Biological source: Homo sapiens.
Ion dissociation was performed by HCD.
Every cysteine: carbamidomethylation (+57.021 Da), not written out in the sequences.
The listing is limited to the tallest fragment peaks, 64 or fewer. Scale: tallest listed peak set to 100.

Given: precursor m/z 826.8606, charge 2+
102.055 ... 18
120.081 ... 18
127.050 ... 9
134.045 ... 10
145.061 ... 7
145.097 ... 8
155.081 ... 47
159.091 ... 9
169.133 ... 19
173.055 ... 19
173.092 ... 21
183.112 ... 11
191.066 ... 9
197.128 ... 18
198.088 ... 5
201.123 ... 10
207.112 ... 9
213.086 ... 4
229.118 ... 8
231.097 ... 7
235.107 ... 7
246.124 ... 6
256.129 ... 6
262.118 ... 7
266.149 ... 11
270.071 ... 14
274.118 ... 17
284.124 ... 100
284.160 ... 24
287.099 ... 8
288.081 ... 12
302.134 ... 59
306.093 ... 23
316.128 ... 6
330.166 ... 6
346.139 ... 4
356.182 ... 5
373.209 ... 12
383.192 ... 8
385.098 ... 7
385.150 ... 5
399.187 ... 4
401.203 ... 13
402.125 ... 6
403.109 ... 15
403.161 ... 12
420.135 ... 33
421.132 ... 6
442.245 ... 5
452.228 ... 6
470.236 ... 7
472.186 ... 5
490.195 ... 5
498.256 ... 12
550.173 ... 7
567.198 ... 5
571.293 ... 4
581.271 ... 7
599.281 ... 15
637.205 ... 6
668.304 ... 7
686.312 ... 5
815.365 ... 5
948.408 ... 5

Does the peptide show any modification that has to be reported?
Yes, the peptide bears deamidation on N13.

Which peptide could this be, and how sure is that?
ATEVPVSWESFNN(deam)GD
Estimated confidence: good, 95%

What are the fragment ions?
102.06 is Imm-E, 120.08 is Imm-F, 134.05 is y1, 145.10 is a2, 155.08 is b2-H2O, 159.09 is Imm-W, 169.13 is internal-VP-CO, 173.06 is y2-H2O, 173.09 is b2, 191.07 is y2, 197.13 is internal-VP, 201.12 is internal-EV-CO, 207.11 is internal-SF-CO, 213.09 is internal-TE-H2O, 229.12 is internal-EV, 231.10 is internal-TE, 235.11 is internal-SF, 246.12 is internal-SW-CO, 262.12 is internal-FN, 266.15 is internal-PVS-H2O, 274.12 is internal-SW, 284.12 is b3-H2O, 284.16 is internal-PVS, 287.10 is internal-NN(deam)G, 288.08 is y3-H2O, 302.13 is b3, 306.09 is y3, 316.13 is internal-WE, 330.17 is internal-TEV, 373.21 is a4, 383.19 is b4-H2O, 385.15 is internal-SWE-H2O, 401.20 is b4, 402.13 is y4-H2O, 403.11 is y4-NH3, 403.16 is internal-SWE, 420.14 is y4, 470.24 is internal-PVSW, 490.20 is internal-SWES, 498.26 is b5, 550.17 is y5-NH3, 567.20 is y5, 599.28 is internal-PVSWE, 637.21 is y6-NH3, 686.31 is internal-PVSWES

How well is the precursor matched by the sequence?
The error is +3.9 ppm, given a calculated m/z of 826.8574.